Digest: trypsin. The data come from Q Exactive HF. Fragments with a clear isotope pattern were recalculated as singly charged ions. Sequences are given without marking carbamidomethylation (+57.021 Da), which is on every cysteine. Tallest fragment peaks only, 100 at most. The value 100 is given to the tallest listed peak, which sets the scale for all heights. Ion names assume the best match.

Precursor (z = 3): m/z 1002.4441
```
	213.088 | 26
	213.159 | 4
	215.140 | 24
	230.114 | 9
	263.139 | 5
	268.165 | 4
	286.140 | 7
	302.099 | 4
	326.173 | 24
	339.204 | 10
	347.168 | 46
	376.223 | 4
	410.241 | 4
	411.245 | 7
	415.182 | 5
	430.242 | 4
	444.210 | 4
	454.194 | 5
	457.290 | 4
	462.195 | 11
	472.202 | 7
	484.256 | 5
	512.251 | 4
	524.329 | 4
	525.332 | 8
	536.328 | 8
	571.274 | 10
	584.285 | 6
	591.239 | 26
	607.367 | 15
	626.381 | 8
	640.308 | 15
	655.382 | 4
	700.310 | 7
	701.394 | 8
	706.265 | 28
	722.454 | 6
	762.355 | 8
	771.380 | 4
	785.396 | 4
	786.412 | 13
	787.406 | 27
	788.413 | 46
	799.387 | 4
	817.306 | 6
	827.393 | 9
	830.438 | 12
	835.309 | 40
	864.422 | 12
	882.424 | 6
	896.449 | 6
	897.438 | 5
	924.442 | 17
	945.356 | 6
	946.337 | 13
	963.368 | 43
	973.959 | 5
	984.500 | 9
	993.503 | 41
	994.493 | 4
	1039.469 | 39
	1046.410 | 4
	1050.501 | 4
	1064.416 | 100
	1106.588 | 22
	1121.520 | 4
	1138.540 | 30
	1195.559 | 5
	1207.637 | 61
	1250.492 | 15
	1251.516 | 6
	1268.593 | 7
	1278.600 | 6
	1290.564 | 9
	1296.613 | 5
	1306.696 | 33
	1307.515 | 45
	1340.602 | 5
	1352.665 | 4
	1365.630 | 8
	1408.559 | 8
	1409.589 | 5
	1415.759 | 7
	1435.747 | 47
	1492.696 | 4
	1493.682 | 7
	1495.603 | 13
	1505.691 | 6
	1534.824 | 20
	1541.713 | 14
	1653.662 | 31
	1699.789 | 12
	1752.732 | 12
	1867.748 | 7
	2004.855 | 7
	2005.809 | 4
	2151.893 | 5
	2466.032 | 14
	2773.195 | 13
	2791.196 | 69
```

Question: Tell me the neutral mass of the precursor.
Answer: The m/z less the proton mass (1.00728), all multiplied by 3, is 3004.310 Da.

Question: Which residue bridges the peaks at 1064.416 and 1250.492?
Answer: Gap: 186.076 | Match: tryptophan (W) | Residue mass: 186.079

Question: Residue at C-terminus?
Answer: Arginine, R.

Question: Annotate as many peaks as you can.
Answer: {"y3+ +GDR": 347.168, "y4+ +D": 462.195, "y5+ +E": 591.239, "y6+ +D": 706.265, "y7+ +E": 835.309, "y8+ +Q": 963.368, "y9+ +T": 1064.416, "y10+ +W": 1250.492, "y11+ +G": 1307.515, "y12+ +T": 1408.559, "y13+ +S": 1495.603, "y15+ +GT": 1653.662, "y16+ +V": 1752.732, "y17+ +D": 1867.748, "y19+ +FH": 2151.893, "y21+ +WQ": 2466.032, "y24+ +PDL": 2791.196, "b2+ +LT": 215.140, "b11+": 1352.665, "b14++ +GTS": 799.387, "y7-H2O+": 817.306, "y8-H2O+": 945.356, "y8-NH3+": 946.337, "y9-H2O+": 1046.410, "y24-H2O+": 2773.195, "PD internal": 213.088, "TQ internal": 230.114, "EDG internal": 302.099, "PDL internal": 326.173, "PDLW internal": 512.251, "PDLWQ internal": 640.308}

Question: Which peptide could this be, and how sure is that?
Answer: LTPDLWQFHDVGTSTGWTQEDEDGDR
Estimated probability: 99%

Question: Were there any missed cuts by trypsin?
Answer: Zero missed sites.

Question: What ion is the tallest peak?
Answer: m/z 1064.416 corresponds to y9+, i.e. the last 9 residues (TQEDEDGDR), charge 1+.